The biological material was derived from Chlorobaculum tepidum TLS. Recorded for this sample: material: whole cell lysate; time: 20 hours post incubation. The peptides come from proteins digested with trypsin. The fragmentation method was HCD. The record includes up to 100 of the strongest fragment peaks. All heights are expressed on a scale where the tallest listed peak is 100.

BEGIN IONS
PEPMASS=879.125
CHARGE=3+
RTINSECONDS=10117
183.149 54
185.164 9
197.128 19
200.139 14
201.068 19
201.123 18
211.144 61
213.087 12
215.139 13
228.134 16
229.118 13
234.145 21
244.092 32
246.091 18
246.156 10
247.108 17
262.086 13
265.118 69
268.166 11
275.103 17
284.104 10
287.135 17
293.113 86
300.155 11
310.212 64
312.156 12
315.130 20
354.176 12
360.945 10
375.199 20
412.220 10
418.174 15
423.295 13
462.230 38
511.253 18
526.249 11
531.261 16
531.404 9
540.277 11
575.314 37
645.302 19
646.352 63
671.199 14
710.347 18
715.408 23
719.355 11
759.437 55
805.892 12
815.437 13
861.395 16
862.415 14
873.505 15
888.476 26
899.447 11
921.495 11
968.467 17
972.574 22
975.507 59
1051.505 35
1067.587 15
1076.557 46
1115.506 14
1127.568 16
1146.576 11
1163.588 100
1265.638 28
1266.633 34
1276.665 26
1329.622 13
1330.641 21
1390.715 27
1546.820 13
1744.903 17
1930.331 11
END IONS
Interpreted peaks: 1163.588 is y11, 293.113 is b2, 265.118 is a2, 310.212 is internal PIV, 646.352 is y6, 211.144 is internal IP, 975.507 is y9, 759.437 is y7, 183.149 is internal IP-CO, 1076.557 is y10, 462.230 is y4, 575.314 is y5, 1390.715 is y13, 1276.665 is y12, 888.476 is y8, 715.408 is b6, 375.199 is y3, 201.123 is internal IS, 287.135 is y2-NH3, 275.103 is b2-H2O, 228.134 is internal NI, 418.174 is internal M(+15.99)GVN, 200.139 is internal NI-CO, 423.295 is internal IPIV, 1546.820 is y15, 262.086 is internal GGM(+15.99), 1146.576 is b11
Interpretation: EYIPIVIGGM(+15.99)GVNISTSELALSAER
Confidence in the match: 99%
Not ruled out: none
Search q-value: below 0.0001; Source protein: Uncharacterized protein (CT0398, Q8KFC9); Location: 14-38; Neutral mass: 2634.353 Da